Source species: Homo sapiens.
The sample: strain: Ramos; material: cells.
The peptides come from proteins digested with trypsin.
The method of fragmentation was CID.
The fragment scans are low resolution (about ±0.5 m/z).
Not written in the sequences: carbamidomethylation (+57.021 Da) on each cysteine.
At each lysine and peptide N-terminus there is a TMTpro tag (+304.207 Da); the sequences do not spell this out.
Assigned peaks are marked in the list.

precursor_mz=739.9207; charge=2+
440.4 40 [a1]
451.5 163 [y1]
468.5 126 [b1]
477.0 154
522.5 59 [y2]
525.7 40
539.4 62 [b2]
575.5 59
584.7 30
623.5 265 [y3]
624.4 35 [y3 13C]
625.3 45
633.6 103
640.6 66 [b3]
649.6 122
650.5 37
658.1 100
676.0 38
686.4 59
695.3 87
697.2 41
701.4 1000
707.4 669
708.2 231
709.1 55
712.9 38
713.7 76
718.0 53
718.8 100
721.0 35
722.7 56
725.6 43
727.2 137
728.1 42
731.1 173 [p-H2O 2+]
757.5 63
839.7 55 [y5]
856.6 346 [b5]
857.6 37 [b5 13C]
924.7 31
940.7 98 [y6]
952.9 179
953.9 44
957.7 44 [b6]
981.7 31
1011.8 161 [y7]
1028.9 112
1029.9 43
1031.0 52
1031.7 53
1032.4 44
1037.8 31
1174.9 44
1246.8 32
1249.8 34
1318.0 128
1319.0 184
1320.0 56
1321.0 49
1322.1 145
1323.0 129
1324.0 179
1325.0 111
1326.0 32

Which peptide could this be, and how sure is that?
YATTDTAK 0.98

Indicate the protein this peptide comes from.
CWF19-like protein 2 (CWF19L2, Q2TBE0), residues 318 to 325.

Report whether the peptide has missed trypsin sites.
No, none.

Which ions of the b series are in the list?
b1, b2, b3, b5 and b6.